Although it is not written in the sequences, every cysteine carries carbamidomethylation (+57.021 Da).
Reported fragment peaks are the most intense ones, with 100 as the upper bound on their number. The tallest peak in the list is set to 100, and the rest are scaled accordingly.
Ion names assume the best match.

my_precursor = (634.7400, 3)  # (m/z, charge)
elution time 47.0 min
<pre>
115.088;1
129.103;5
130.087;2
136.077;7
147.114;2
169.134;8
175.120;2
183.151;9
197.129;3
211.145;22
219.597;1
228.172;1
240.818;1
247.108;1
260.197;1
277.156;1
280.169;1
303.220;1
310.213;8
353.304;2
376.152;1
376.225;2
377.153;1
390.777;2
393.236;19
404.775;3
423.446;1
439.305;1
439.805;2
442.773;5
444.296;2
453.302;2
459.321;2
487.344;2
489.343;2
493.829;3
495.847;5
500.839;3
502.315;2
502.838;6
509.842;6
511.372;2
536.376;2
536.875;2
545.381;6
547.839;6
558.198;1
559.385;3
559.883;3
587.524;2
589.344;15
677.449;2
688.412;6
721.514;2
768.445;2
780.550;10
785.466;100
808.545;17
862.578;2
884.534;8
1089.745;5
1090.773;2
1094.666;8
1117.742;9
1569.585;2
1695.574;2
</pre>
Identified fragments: y(1) +R at 175.120; y(2) +K at 303.220; y(4) +AQ at 502.315; y(5) +S at 589.344; y(6) +V at 688.412; y(7) +P at 785.466; y(7)++ at 393.236; y(8) +V at 884.534; y(8)++ at 442.773; y(10) +PL at 1094.666; y(10)++ at 547.839; b(4) at 511.372; b(7) +PSI at 808.545; b(7)++ at 404.775; b(8)++ +P at 453.302; b(9)++ +L at 509.842; b(10) +V at 1117.742; b(10)++ at 559.385; y(7)-NH3 at 768.445; b(6)-H2O at 677.449; b(8)-H2O++ at 444.296; b(9)-H2O++ at 500.839; a(7) at 780.550; VP-CO internal at 169.134; LP-CO internal at 183.151; VP internal at 197.129; LP internal at 211.145; PLV internal at 310.213; b(10)++ 13C at 559.883
Likeliest peptide: RLKLPSIPLVPVSAQKR
Match probability: 99%
Close rivals: n/a
Modifications: none; Molecular formula: C87H156N26O21; Theoretical neutral mass: 1901.1938 Da; Explained intensity: 77%; Backbone bonds with an ion: 10 of 16; Residues the ladder does not order: R1-L4, P5-I7, A14-Q15

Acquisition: Taxon: Homo sapiens. Precursors were fragmented using HCD.